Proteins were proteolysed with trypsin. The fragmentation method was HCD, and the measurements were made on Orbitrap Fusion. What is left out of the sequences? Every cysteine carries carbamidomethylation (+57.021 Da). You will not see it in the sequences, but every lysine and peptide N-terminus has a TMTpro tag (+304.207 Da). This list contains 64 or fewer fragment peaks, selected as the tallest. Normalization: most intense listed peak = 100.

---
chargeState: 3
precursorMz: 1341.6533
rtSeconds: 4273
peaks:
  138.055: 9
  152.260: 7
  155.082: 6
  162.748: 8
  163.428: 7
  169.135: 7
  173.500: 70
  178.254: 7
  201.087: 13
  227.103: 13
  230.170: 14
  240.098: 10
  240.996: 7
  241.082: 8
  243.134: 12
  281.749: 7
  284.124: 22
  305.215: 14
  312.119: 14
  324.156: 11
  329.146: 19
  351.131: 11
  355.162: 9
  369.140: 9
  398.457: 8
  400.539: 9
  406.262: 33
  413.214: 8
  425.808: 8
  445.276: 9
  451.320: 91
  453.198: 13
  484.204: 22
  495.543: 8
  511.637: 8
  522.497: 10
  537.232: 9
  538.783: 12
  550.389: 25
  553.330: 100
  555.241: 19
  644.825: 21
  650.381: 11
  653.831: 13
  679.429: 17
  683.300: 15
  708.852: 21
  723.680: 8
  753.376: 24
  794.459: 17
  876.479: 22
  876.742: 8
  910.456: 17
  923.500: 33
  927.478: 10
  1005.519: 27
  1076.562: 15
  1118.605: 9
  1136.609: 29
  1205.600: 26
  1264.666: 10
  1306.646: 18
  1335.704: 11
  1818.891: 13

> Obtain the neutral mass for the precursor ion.
From (m/z − 1.00728) × 3 we get 4021.938 Da.

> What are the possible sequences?
TFPPEEAETQAELEEQAPEGAEAQNVEDEVK, near certain, 99%

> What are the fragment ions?
mz,ion
201.087,int(EA)
227.103,int(PE)
243.134,int(EL)
284.124,int(PEG)
305.215,tag ion
324.156,int(PPE)
329.146,int(QAE)
355.162,int(APEG)
406.262,b1
413.214,int(AQNV)
451.320,y1
453.198,int(PPEE)
484.204,int(PEGAE)
550.389,y2
553.330,b2
555.241,int(PEGAEA)
650.381,b3
679.429,y3
794.459,y4
876.479,b5
923.500,y5
1005.519,b6
1076.562,b7
1118.605,y7-H2O
1136.609,y7
1205.600,b8
1264.666,y8
1306.646,b9
1335.704,y9
1818.891,y14